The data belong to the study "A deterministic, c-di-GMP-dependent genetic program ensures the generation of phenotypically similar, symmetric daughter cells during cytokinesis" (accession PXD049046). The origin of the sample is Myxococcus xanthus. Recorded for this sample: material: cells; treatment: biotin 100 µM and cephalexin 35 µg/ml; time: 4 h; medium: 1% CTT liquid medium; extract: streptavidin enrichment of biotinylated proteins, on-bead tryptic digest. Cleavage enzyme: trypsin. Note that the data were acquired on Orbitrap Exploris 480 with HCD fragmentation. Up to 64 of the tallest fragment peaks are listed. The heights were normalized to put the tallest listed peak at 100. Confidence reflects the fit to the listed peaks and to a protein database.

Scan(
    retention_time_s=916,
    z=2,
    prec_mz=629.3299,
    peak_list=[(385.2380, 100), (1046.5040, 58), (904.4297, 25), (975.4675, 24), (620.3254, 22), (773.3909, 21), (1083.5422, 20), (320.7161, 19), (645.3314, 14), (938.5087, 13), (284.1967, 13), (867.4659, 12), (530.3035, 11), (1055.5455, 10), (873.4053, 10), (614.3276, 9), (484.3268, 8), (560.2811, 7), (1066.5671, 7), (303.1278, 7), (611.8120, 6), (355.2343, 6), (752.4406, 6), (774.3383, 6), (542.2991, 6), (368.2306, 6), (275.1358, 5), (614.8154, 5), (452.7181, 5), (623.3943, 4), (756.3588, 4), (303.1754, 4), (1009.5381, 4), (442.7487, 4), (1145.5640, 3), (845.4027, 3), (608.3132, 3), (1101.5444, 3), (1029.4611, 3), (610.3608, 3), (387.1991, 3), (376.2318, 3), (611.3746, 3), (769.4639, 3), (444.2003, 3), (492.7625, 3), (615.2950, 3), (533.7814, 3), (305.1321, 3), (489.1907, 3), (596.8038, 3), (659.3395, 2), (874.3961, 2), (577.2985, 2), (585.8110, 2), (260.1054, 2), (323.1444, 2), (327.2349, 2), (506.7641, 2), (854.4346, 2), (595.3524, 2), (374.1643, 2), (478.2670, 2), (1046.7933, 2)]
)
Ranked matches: {"SSGAADERVPLR": "99%"}
Mods: none | Theoretical neutral mass: 1256.6473 Da | Precursor mass error: -1.6 ppm | Share of listed intensity explained: 49% | Neutral mass: 1256.645 Da | Specificity: one end was not made by the enzyme
Assignments:
| m/z | ion |
|---|---|
| 275.1358 | a4 |
| 303.1278 | b4 |
| 368.2306 | y3-NH3 |
| 374.1643 | b5 |
| 376.2318 | y6-H2O^2 |
| 385.2380 | y6^2 |
| 442.7487 | y7^2 |
| 478.2670 | y8^2 |
| 484.3268 | y4 |
| 489.1907 | b6 |
| 533.7814 | y10-NH3^2 |
| 542.2991 | y10^2 |
| 577.2985 | y11-NH3^2 |
| 585.8110 | y11^2 |
| 620.3254 | precursor-H2O^2 |
| 623.3943 | y5-NH3 |
| 752.4406 | y6-NH3 |
| 769.4639 | y6 |
| 774.3383 | b8 |
| 845.4027 | a9 |
| 867.4659 | y7-NH3 |
| 873.4053 | b9 |
| 938.5087 | y8-NH3 |
| 1009.5381 | y9-NH3 |
| 1055.5455 | a11 |
| 1066.5671 | y10-NH3 |
| 1083.5422 | b11 |